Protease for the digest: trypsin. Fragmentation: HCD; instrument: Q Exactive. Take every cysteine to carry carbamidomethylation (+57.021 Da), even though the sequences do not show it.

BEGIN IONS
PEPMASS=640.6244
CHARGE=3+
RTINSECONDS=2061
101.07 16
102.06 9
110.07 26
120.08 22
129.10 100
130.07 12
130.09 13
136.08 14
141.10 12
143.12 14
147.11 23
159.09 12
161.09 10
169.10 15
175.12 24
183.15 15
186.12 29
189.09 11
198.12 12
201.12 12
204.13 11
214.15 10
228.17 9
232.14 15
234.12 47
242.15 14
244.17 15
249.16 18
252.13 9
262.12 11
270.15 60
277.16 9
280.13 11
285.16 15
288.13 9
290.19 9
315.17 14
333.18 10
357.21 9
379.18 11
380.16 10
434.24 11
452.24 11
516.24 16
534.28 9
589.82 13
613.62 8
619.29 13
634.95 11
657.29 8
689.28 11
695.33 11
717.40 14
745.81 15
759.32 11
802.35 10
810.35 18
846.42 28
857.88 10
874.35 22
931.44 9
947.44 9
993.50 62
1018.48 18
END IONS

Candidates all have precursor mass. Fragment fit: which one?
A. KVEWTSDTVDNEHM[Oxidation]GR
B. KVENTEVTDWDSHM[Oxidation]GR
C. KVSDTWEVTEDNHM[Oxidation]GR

KVEWTSDTVDNEHM[Oxidation]GR (A).

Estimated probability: 99%
Matched peaks: 102.06: immonium E; 110.07: immonium H; 159.09: immonium W; 175.12: y(1); 228.17: b(2); 232.14: y(2); 357.21: b(3); 379.18: y(3); 380.16: y(6) 2+; 452.24: y(4)-CH4SO; 516.24: y(4); 619.29: parent-CH4SO 3+; 634.95: parent-NH3 3+; 657.29: y(12)-CH4SO 2+; 689.28: y(12) 2+; 695.33: y(6)-CH4SO; 759.32: y(6); 810.35: y(7)-CH4SO; 874.35: y(7); 947.44: b(8)